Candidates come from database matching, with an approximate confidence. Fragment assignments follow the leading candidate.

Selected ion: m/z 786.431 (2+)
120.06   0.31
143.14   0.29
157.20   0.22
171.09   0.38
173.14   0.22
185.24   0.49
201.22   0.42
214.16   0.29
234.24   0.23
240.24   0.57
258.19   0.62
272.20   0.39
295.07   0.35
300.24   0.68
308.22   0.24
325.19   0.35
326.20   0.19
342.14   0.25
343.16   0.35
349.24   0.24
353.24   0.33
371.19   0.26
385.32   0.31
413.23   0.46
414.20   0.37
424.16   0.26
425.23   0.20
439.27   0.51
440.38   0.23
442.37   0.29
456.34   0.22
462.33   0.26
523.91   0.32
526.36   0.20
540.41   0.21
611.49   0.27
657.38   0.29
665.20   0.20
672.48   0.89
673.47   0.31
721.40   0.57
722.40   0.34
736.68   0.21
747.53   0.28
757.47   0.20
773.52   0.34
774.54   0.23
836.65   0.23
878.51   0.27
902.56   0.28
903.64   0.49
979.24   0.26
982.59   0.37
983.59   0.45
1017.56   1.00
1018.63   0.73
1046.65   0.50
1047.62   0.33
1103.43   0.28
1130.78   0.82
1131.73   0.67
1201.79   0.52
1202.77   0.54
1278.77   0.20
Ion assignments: 1017.56 y9, 672.48 y6, 1130.78 y10, 1018.63 y9 M+1, 1131.73 y10 M+1, 258.19 b3, 240.24 b3-H2O, 1201.79 y11, 171.09 b2, 773.52 y7, 353.24 b4-H2O, 673.47 y6 M+1, 143.14 a2, 442.37 b5, 902.56 y8, 371.19 b4, 424.16 b5-H2O, 462.33 y4, 349.24 y3, 234.24 y2
Sequence: AVSLALDETPILN[Deamidated]SK
Match confidence: 0.98
Modified residues: deamidation on N13
Share of listed intensity explained: 39%
Observed mass: 1570.847 Da
Order not fixed by the main ion series: A1-V2, P10-I11, S14-K15

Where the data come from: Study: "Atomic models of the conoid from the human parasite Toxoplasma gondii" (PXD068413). The sample was taken from Toxoplasma gondii. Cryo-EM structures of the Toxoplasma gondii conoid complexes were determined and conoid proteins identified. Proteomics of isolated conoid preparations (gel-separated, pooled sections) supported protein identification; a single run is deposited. Isolated conoid preparation run on 12% Bis-Tris SDS-PAGE, lanes cut into three sections and pooled, in-gel trypsin digestion; 2 h gradient on C18 CSH nanocolumn, Orbitrap Eclipse OT-IT-HCD. The proteins had been digested by trypsin. Tandem mass spectra were obtained on Orbitrap Eclipse. Fragment m/z values are accurate only to about 0.5.